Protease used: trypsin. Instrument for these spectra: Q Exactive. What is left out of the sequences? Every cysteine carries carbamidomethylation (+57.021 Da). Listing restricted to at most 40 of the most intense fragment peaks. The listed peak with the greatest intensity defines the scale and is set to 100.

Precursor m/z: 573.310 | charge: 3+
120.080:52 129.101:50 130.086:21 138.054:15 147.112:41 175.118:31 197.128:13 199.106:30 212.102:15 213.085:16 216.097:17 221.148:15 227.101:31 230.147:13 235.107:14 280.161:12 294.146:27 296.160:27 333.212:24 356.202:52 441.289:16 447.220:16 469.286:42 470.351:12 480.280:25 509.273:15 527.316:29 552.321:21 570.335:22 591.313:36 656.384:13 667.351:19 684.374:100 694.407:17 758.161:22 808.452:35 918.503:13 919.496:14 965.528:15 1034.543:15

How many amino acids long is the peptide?
15 residues long.

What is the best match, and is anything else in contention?
* RQAITNPENTIFSVK | 0.99

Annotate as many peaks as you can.
120.08 -> imm. F, 129.10 -> y1-H2O, 130.09 -> y1-NH3, 147.11 -> y1, 199.11 -> int(PE-CO), 212.10 -> int(NP), 216.10 -> int(TN), 227.10 -> int(PE), 235.11 -> int(FS), 333.21 -> y3, 356.20 -> b3, 441.29 -> a4, 447.22 -> b8-NH3++, 469.29 -> b4, 480.28 -> y4, 552.32 -> b5-H2O, 570.34 -> b5, 656.38 -> a6, 667.35 -> b6-NH3, 684.37 -> b6, 694.41 -> y6, 808.45 -> y7, 1034.54 -> y9

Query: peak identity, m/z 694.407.
Identity of m/z 694.407: y6 - the last 6 residues (TIFSVK), charge 1+.

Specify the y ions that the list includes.
y1, y3, y4, y6, y7 and y9.

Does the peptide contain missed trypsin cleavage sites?
Total missed: 1 (after R1).

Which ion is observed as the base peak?
That's b6 at m/z 684.374, in other words the first 6 residues (RQAITN), charge 1+.